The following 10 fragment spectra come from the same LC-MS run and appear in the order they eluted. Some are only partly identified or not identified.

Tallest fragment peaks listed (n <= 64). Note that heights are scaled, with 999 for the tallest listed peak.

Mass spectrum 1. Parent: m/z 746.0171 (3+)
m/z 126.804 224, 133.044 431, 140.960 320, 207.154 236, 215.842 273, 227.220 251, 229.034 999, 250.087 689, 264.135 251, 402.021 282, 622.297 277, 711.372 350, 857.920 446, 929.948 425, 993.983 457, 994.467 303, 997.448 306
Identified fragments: 250.087 y2 +C(+57.02)A, 622.297 b10^2+, 857.920 b14^2+, 929.948 b16^2+ +GS, 993.983 b17^2+ +Q, 133.044 Imm-C(cam)
Plausible peptides:
1. KRSPEEKQEMLQTEGSQC(+57.02)A, tentative, 60%

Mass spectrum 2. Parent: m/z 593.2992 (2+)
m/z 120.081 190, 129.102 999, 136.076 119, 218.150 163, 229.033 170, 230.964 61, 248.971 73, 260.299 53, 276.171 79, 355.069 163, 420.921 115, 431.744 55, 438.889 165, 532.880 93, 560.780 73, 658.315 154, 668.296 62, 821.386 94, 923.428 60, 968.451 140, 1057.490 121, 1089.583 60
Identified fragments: 218.150 y2 +KA, 1057.490 y9, 658.315 b6, 821.386 b7 +Y, 968.451 b8 +F, 120.081 Imm-F, 136.076 Imm-Y
Plausible peptides:
1. KTQANDYFKA, good, 90%

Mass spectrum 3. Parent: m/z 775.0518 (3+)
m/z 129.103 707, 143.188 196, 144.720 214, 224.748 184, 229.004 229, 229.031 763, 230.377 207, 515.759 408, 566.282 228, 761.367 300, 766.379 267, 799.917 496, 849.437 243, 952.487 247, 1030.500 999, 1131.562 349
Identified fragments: 1030.500 y9, 515.759 y9^2+, 1131.562 y10 +T, 566.282 y10^2+
Plausible peptides:
1. KEDSKTFDQLTPDESKERLG, tentative, 60%

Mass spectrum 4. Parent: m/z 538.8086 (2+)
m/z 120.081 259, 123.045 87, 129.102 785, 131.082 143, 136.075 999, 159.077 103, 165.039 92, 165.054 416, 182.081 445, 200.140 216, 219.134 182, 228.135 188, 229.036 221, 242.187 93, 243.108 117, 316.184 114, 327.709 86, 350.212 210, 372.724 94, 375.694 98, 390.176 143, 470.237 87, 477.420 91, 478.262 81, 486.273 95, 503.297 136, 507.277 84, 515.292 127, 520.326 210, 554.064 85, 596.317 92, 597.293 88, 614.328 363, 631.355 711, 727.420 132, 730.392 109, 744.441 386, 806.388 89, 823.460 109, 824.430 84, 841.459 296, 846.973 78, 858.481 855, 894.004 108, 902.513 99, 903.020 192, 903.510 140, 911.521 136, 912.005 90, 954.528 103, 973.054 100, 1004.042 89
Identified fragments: 219.134 y2 +IS, 242.187 b2 +KL, 503.297 b4 +FN, 631.355 b5 +Q, 316.184 b5^2+, 744.441 b6 +I, 372.724 b6^2+, 858.481 b7 +N, 486.273 b4-NH3, 614.328 b5-NH3, 727.420 b6-NH3, 841.459 b7-NH3, 390.176 int. FNQ, 470.237 int. NQIN, 120.081 Imm-F
Plausible peptides:
1. KLFNQINIS, firm, 99%

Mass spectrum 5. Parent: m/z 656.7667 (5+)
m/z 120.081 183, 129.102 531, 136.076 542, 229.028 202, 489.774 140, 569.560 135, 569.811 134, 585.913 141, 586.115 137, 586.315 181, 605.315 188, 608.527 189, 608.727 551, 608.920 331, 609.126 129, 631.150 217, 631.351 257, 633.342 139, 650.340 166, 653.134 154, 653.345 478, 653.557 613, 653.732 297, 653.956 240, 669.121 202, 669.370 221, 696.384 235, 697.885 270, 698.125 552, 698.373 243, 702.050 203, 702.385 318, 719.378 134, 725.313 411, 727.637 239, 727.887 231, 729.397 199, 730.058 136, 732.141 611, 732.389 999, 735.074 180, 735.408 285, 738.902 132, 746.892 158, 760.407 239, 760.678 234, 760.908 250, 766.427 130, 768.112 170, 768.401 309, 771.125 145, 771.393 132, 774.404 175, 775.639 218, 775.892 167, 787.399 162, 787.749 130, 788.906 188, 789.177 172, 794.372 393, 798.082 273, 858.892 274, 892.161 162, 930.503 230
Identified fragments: 631.351 y5, 768.401 y13^2+, 702.050 y18^3+, 735.074 y19^3+ +V, 585.913 y26^5+, 608.527 y27^5+ +L, 631.150 y28^5+ +L, 489.774 b9^2+, 930.503 b17^2+, 702.385 y12-NH3^2+, 136.076 Imm-Y, 586.115 y26^5+ M+1, 586.315 y26^5+ M+2, 608.727 y27^5+ M+1, 735.408 y19^3+ M+1
Plausible peptides:
1. KLLHDSGLNVVVLEARDRVGGRTYTLRNQ, tentative, 60%

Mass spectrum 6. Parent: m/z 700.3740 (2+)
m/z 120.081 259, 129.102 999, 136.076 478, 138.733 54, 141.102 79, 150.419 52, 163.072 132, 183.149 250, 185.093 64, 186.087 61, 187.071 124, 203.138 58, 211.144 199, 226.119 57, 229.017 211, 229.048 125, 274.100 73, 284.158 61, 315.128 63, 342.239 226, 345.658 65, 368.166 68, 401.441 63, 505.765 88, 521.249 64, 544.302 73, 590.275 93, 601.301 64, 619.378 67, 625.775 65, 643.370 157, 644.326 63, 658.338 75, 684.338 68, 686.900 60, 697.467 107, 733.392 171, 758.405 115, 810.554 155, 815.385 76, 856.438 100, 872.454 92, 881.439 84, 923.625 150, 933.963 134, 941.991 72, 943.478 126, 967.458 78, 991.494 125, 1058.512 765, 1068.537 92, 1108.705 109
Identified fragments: 342.239 y3 +PIL, 856.438 y8, 544.302 b6, 643.370 b7 +V, 758.405 b8 +D, 872.454 b9 +N, 943.478 b10 +A, 1058.512 b11 +D, 521.249 b11-NH3^2+
Plausible peptides:
1. KSGSLAVDNADPIL, good, 90%

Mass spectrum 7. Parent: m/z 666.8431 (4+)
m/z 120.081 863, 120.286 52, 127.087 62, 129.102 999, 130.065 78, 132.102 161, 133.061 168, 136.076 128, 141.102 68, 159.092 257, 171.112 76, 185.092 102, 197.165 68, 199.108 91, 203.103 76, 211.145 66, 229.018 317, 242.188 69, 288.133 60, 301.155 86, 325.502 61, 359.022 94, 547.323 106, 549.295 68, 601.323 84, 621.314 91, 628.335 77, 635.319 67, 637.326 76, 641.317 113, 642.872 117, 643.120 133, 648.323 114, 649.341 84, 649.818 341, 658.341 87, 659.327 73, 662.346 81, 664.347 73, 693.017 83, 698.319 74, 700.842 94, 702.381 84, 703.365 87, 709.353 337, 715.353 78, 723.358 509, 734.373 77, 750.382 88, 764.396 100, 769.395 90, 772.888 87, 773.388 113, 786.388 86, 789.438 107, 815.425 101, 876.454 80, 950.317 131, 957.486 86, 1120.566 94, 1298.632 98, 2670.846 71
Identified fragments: 132.102 y1 +I, 547.323 y4 +KTW, 789.438 y6 +EL, 242.188 b2 +KI, 621.314 b11^2+, 1298.632 b12 +G, 649.818 b12^2+, 723.358 b13^2+ +F, 772.888 b14^2+ +V, 601.323 y10-H2O^2+, 703.365 y12-H2O^2+, 641.317 b12-NH3^2+, 662.346 prec-H2O^4+, 120.081 Imm-F, 159.092 Imm-W, 773.388 b14^2+ M+1
Plausible peptides:
1. KIVDRIDNDGDGFVTTEELKTWI, good, 90%

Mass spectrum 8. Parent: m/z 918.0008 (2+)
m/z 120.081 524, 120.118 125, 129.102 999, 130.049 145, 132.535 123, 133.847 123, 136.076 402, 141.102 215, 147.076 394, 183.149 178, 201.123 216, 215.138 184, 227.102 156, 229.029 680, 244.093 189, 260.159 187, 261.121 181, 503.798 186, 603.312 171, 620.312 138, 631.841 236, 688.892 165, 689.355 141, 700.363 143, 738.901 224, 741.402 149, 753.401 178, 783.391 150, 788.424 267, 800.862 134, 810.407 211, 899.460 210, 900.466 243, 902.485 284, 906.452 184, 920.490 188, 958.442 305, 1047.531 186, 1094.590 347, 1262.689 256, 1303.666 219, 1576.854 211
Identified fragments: 147.076 y1 +Q, 260.159 y2 +I, 741.402 y7, 603.312 b5, 700.363 b6 +P, 1094.590 b10, 1262.689 b12 +PA, 631.841 b12^2+, 788.424 b15^2+ +IEA, 130.049 y1-NH3, 227.102 b2-NH3, 136.076 Imm-Y
Plausible peptides:
1. KDVPYPPPLSPAIEAIQ, good, 90%

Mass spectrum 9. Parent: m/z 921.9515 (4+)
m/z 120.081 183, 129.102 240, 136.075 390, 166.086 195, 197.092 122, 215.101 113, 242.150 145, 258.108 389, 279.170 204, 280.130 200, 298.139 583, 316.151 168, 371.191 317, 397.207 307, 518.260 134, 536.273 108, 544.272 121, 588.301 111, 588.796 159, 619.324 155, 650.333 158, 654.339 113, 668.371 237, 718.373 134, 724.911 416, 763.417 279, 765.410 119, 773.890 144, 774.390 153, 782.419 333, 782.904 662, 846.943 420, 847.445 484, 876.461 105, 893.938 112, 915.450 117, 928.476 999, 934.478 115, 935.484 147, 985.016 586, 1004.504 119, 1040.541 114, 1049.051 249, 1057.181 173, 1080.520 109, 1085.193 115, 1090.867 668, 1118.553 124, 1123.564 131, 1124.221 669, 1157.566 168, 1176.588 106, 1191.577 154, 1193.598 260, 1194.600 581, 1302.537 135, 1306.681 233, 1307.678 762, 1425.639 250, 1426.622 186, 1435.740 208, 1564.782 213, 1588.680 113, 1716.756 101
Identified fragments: 668.371 y12^2+, 724.911 y13^2+ +I, 782.419 y14^2+ +D, 846.943 y15^2+ +E, 928.476 y16^2+ +Y, 619.324 y16^3+, 985.016 y17^2+ +L, 1049.051 y18^2+ +Q, 1057.181 y26^3+, 1090.867 y27^3+ +T, 1157.566 y29^3+ +TV, 215.101 b2 +(+42.01)-AT, 316.151 b3 +T, 1080.520 b9, 1425.639 b12 +TDE, 1588.680 b13 +Y, 1716.756 b14 +Q, 1040.541 y18-NH3^2+, 197.092 b2-H2O, 298.139 b3-H2O, 397.207 b4-H2O, 915.450 b8-H2O, 242.150 int. QL, 120.081 Imm-F, 136.075 Imm-Y, 847.445 y15^2+ M+1
Plausible peptides:
1. (+42.01)-ATTVTC(+57.02)TRFTDEYQLYEDIGKGAFSVVRRC(+57.02)V, good, 90%
Likely co-fragmented peptide: KMAATFIGNSTAIQELF/2 at m/z 921.48, with 166.086 y1, 279.170 y2, 536.273 y4, 650.333 b6, 763.417 b7, 934.478 b9, 1193.598 b12, 1306.681 b13

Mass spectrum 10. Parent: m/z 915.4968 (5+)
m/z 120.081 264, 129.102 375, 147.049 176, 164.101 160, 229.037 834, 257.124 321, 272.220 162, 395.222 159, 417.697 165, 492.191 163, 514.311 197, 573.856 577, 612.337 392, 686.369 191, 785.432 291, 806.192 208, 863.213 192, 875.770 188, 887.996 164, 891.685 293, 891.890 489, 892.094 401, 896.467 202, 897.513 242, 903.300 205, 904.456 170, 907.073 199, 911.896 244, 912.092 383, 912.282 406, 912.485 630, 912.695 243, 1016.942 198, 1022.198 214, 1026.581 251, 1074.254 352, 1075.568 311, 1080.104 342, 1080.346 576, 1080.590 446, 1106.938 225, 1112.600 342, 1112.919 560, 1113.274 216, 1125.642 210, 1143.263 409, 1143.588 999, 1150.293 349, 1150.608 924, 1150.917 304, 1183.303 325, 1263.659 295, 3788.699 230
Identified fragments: 257.124 y2 +HT, 573.856 y10^2+, 1022.198 y25^3+, 1074.254 y27^3+ +GV, 1112.600 y28^3+ +D, 1150.293 y29^3+ +I, 1183.303 y30^3+ +V, 1263.659 y32^3+ +QL, 686.369 b6, 785.432 b7 +V, 1026.581 b9 +QL, 1125.642 b10 +V, 1143.263 b29^3+, 896.467 b8-NH3, 911.896 prec-H2O^5+, 912.092 prec-NH3^5+, 1143.588 b29^3+ M+1
Plausible peptides:
1. KSEVELVQLVIDGVNYLIDC(+57.02)ERRLERGQDIRIPTPVIHT, tentative, 60%

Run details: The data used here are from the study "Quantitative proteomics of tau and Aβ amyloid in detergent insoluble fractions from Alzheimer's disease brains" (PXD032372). Species: Homo sapiens. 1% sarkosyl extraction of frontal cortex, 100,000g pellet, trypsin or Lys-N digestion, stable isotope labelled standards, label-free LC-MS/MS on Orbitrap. Experimental condition: material: frontal cortex; clinical group: Alzheimer's disease. The proteins underwent Lys-N digestion. These are HCD spectra acquired on Orbitrap Eclipse.